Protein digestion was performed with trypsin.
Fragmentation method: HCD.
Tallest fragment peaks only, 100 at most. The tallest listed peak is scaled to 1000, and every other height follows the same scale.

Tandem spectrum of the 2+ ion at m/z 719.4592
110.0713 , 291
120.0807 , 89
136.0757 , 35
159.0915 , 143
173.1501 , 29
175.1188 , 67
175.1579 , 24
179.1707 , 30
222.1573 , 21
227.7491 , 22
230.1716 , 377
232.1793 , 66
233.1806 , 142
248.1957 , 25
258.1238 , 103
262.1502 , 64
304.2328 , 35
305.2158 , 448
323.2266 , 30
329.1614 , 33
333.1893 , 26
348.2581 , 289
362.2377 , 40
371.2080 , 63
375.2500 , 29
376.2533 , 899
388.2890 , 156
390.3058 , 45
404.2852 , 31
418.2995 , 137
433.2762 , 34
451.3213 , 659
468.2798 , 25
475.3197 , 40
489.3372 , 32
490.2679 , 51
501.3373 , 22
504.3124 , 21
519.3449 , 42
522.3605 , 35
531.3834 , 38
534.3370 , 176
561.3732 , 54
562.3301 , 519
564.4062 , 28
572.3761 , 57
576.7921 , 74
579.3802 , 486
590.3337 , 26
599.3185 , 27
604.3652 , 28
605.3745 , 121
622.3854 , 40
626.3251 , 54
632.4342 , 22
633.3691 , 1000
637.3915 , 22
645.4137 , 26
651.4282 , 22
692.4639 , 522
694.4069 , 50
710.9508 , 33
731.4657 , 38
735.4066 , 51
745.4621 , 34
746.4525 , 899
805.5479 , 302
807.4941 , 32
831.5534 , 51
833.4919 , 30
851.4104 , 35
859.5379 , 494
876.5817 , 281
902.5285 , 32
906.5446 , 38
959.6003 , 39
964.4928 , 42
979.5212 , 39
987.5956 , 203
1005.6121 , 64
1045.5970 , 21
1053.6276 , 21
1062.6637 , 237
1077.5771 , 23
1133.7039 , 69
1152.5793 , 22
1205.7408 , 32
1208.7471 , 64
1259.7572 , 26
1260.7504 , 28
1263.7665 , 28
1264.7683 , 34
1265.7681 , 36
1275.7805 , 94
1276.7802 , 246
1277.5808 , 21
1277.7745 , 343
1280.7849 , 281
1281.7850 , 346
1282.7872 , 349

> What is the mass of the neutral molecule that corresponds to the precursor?
1436.904 Da, the result of (m/z minus 1.00728) times 2.

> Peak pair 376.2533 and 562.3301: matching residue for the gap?
Taking the difference yields 186.0768, in agreement with tryptophan (W), residue mass 186.0793.

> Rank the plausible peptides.
[TMTpro]-AWALLQK[TMTpro]
Conf.: 99%
Alternatives: none in contention

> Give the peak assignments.
159.09 = imm W; 258.12 = WA internal; 305.22 = intact tag; 348.26 = a1+; 371.21 = WAL internal; 376.25 = b1+; 451.32 = y1+; 534.34 = a2+; 561.37 = y2-H2O+; 562.33 = b2+; 579.38 = y2+; 605.37 = a3+; 633.37 = b3+; 692.46 = y3+; 710.95 = precursor-NH3++; 746.45 = b4+; 805.55 = y4+; 859.54 = b5+; 876.58 = y5+; 959.60 = a6+; 987.60 = b6+; 1062.66 = y6+

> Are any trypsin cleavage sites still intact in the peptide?
Zero missed sites.

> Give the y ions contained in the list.
y1, y2, y3, y4, y5 and y6.

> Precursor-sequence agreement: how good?
From the calculated m/z, 719.4573, an error of +2.6 ppm follows.

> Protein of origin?
Bifunctional coenzyme A synthase (COASY, Q13057), residues 548 to 554.